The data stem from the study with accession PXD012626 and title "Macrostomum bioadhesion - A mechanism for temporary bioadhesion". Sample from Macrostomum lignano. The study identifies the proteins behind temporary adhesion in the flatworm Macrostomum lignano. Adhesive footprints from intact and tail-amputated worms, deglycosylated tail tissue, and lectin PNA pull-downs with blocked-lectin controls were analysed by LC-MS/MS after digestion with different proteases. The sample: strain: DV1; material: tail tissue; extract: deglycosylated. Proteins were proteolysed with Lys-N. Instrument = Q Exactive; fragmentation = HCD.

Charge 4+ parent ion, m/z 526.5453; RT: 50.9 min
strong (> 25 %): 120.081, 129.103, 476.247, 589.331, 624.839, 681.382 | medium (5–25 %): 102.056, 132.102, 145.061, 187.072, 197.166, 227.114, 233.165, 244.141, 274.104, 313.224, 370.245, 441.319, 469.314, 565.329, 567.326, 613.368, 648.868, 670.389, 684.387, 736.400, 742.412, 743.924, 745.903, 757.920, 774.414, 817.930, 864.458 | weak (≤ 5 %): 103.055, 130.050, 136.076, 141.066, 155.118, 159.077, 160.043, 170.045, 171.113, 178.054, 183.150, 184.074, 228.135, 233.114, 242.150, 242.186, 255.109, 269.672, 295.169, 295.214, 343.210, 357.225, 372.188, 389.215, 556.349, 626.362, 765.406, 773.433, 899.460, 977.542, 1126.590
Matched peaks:
| m/z | ion |
|---|---|
| 102.056 | E immonium |
| 120.081 | F immonium |
| 145.061 | int SG |
| 159.077 | int GE-CO |
| 171.113 | int LG |
| 187.072 | int GE |
| 228.135 | int AGV |
| 233.114 | y2+ |
| 242.150 | int LAG |
| 242.186 | b2+ |
| 244.141 | int SR |
| 269.672 | b6-H2O++ |
| 274.104 | int SGE |
| 295.169 | y5++ |
| 295.214 | b3-H2O+ |
| 313.224 | b3+ |
| 343.210 | int SRV |
| 357.225 | int ISR |
| 370.245 | b4+ |
| 372.188 | y3-NH3+ |
| 389.215 | y3+ |
| 441.319 | a5+ |
| 469.314 | b5+ |
| 476.247 | y4+ |
| 556.349 | b6+ |
| 567.326 | y10++ |
| 589.331 | y5+ |
| 613.368 | b7+ |
| 624.839 | y11++ |
| 648.868 | b13++ |
| 681.382 | y12++ |
| 684.387 | b14++ |
| 736.400 | y6+ |
| 742.412 | b8+ |
| 745.903 | y13++ |
| 757.920 | b15++ |
| 765.406 | y14-H2O++ |
| 774.414 | y14++ |
| 817.930 | y15++ |
| 864.458 | y8+ |
| 977.542 | y9+ |
Best candidate: KLAGVSGEIDRLGAFISRVD
Confidence: 0.99
Modified residues: none
Monoisotopic mass: 2102.1484 Da
Share of listed intensity explained: 80%
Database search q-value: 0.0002
Neutral mass: 2102.152 Da